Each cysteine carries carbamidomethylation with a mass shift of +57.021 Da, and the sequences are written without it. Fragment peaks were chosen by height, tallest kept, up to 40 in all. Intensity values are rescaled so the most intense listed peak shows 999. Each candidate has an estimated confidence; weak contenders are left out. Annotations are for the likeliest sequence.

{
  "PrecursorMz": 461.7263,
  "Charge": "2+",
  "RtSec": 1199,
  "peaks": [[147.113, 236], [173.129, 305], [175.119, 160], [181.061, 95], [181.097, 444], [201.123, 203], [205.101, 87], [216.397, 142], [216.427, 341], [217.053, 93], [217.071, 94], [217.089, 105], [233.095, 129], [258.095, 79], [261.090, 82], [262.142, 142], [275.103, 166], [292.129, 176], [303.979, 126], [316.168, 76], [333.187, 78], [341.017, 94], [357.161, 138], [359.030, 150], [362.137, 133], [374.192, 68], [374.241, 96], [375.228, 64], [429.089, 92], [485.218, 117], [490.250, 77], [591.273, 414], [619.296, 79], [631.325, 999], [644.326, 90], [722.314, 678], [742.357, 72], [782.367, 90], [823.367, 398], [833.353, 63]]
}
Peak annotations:
| m/z | ion |
|---|---|
| 147.113 | y1+ +K |
| 374.241 | y3+ +VQ |
| 631.325 | y5+ +PC |
| 316.168 | y5++ |
| 292.129 | b2+ +YQ |
| 742.357 | y6-NH3+ |
| 275.103 | b2-NH3+ |
| 357.161 | int(PCV) |
| 485.218 | int(QPCV) |
Peptide matches:
- YQPCVQK, probability 60%
- something else, probability 40%
Measured neutral mass: 921.438 Da

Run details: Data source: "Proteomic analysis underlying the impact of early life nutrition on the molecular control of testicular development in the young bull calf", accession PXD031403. Species: Bos taurus. Conditions of this sample: material: testes parenchyma. The enzyme used for digestion was trypsin. Peptides were fragmented with HCD and the spectra were recorded on Q Exactive.